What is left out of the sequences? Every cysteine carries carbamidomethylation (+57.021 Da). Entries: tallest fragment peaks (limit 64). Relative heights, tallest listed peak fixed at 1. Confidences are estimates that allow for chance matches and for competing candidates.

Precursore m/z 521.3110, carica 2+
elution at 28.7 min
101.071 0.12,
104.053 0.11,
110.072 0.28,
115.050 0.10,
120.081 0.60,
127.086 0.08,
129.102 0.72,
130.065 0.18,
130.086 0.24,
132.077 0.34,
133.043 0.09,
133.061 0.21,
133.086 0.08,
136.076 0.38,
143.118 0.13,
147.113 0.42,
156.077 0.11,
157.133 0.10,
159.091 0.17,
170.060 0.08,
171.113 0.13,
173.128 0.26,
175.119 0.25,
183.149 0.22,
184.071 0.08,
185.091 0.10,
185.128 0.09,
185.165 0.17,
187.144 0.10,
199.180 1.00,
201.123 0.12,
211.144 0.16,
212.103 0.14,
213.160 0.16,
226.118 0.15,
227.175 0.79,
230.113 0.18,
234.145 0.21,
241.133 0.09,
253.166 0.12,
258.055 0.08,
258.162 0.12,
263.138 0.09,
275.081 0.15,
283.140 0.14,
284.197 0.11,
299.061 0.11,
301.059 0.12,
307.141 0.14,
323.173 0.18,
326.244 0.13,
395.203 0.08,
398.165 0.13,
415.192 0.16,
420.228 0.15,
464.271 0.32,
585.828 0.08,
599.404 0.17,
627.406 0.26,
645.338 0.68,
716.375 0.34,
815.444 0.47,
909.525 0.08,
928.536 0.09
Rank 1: ILVAPQLCK, 0.99
PTMs: only the fixed ones | Calculated monoisotopic mass: 1040.6052 Da | Precursor error: +2.1 ppm | Matched intensity: 42% | Cleavages seen: 7 of 8 | Stretches of unproven order: P5-Q6
Matched peaks: 101.071 [Imm-Q]; 129.102 [y1-H2O]; 130.086 [y1-NH3]; 133.043 [Imm-C(cam)]; 147.113 [y1]; 199.180 [a2]; 227.175 [b2]; 284.197 [internal LVA]; 307.141 [y2]; 323.173 [y5 2+]; 326.244 [b3]; 420.228 [y3]; 645.338 [y5]; 716.375 [y6]; 815.444 [y7]; 928.536 [y8]

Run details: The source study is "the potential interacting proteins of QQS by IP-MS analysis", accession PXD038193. The sample under study is from Arabidopsis thaliana. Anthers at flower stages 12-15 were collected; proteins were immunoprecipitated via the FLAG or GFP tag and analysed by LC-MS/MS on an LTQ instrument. Cleaved with trypsin. MS2 spectra: HCD, acquired on LTQ.